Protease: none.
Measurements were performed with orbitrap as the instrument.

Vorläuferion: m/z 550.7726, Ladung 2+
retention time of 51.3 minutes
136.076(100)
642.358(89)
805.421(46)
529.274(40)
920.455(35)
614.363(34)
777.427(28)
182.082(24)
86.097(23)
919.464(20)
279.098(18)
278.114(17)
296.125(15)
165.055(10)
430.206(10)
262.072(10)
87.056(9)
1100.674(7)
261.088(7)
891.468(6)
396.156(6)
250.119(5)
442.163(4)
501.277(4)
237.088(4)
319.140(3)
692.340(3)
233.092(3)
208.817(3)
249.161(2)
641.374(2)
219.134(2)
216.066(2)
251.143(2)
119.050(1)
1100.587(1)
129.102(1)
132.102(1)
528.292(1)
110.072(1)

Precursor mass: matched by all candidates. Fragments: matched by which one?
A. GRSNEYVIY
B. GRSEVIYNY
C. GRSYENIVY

Selected: B, GRSEVIYNY. b and y ions matched: 2 for A, 7 for B and 2 for C.

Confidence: 0.99
Assigned peaks: immonium L/I (86.097), immonium N (87.056), immonium Y (136.076), y1+ (182.082), y2-H2O+ (278.114), y2-NH3+ (279.098), y2+ (296.125), b4+ (430.206), y3-NH3+ (442.163), a5+ (501.277), b5+ (529.274), a6+ (614.363), b6+ (642.358), a7+ (777.427), b7+ (805.421), a8+ (891.468), b8+ (919.464)